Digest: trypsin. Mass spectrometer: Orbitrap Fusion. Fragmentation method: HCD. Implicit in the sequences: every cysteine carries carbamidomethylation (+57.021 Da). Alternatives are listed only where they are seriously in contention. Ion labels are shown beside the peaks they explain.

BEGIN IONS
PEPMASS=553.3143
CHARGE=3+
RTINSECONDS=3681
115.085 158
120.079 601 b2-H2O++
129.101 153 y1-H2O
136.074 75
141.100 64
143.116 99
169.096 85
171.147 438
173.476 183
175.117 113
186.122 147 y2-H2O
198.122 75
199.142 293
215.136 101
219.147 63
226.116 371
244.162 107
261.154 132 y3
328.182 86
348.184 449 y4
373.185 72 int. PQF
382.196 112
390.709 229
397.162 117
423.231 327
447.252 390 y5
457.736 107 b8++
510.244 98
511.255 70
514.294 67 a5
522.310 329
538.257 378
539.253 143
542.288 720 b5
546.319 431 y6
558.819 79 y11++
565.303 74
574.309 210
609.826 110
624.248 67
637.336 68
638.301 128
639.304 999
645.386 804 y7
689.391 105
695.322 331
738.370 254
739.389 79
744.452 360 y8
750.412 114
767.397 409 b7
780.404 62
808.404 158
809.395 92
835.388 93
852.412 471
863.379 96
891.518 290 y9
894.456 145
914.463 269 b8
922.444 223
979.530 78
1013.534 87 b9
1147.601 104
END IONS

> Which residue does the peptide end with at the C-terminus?
K, lysine.

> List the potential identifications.
KQEGVPQFVVVVSGGK
Confidence: confident
Probably mixed in: VCHLQGINVTDFTR, charge 3, m/z 553.95; its peaks: 175.117 = y1, 397.162 = b3, 423.231 = y3, 510.244 = b4, 538.257 = y4, 638.301 = b5, 639.304 = y5, 695.322 = b6, 738.370 = y6, 808.404 = b7, 852.412 = y7, 922.444 = b8